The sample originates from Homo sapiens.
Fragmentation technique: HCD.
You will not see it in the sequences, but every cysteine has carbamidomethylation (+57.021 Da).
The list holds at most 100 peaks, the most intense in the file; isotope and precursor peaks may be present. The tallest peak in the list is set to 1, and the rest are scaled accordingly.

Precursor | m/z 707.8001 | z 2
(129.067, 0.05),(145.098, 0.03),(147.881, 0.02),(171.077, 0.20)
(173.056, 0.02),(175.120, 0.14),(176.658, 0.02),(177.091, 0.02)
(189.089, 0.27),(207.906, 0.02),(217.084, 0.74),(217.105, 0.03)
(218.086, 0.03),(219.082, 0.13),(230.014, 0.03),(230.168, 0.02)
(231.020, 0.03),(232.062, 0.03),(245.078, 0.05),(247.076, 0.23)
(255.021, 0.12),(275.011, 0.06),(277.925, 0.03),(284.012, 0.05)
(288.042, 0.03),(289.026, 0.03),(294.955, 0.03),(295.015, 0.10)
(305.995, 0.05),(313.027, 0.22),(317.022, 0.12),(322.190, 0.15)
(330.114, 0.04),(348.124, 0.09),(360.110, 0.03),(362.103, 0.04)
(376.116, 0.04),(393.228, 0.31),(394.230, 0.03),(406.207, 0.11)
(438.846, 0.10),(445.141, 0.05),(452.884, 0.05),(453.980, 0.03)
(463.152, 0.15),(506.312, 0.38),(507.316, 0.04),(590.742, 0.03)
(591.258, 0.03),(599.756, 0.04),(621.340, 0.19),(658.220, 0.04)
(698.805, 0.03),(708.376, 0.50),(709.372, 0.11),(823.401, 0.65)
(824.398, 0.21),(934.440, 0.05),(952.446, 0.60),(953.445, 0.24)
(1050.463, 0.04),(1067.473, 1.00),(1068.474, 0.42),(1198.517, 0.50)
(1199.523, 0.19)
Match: TDMDEDSDIAFR (99%)
Modifications: none | Formula: C57H87N15O25S | Monoisotopic mass: 1413.5718 Da | Precursor mass error: +9.8 ppm | Intensity explained: 74% | Bonds covered: 9 of 11 | Protein: Galactoside-binding soluble lectin 13 (LGALS13, Q9UHV8) | Residues: 42-53 | Residues the ladder does not order: T1-D2, D6-S7
Ions assigned:
175.120: y1
189.089: a2
217.084: b2
218.086: b2 13C
219.082: internal-DM-CO
245.078: internal-DE
247.076: internal-DM
322.190: y2
330.114: b3-H2O
348.124: b3
362.103: internal-DMD
393.228: y3
394.230: y3 13C
445.141: b4-H2O
463.152: b4
506.312: y4
507.316: y4 13C
599.756: y10++
621.340: y5
823.401: y7
824.398: y7 13C
934.440: y8-H2O
952.446: y8
953.445: y8 13C
1067.473: y9
1068.474: y9 13C
1198.517: y10
1199.523: y10 13C